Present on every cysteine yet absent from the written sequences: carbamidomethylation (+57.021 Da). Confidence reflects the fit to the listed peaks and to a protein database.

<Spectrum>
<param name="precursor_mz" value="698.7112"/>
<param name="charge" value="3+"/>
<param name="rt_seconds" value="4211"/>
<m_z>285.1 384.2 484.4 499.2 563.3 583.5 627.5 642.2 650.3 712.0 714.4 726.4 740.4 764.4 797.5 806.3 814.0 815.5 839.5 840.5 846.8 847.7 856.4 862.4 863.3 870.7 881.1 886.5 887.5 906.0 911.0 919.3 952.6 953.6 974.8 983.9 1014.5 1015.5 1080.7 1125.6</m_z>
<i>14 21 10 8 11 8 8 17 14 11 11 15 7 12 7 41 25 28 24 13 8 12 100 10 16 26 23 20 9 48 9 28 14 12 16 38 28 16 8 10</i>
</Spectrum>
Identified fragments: y2 at 285.1, y3 at 384.2, b4 at 484.4, y4 at 499.2, y5 at 627.5, y6 at 714.4, b7 at 726.4, y16++ at 806.3, y7 at 815.5, b8 at 839.5, b8 M+1 at 840.5, b17++ at 856.4, y17++ at 862.4, y8 at 886.5, y8 M+1 at 887.5, b18++ at 906.0, y18++ at 919.3, b9 at 952.6, y19++ at 983.9, y10 at 1014.5, y10 M+1 at 1015.5, b10 at 1080.7
Putative peptide: KELLGGQLLQGAATSKDVHE, very strong
PTMs: none
Elemental formula: C90H152N26O31
Calculated monoisotopic mass: 2093.1117 Da
Precursor mass error: +0.0 ppm
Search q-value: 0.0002
Source protein: Glycerol-3-phosphate dehydrogenase [NAD(+)] 1 (gpd1, P21696)
Protein positions: 316-335
Protein's organism: Schizosaccharomyces pombe
Observed mass: 2093.112 Da
Order not fixed by the main ion series: G5-Q7, G11-A12, H19-E20

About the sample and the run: The sample analysed here came from Schizosaccharomyces pombe OY26. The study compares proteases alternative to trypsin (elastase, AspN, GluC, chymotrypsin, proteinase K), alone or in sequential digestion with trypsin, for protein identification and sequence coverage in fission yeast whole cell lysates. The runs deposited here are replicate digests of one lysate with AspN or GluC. The sample: strain: oy26; material: whole cell lysate; extract: in-gel digest with GluC. The digestion used Glu-C. Mass spectrometer: LTQ Orbitrap Elite. Fragmentation method: CID. Fragment m/z values are accurate only to about 0.5.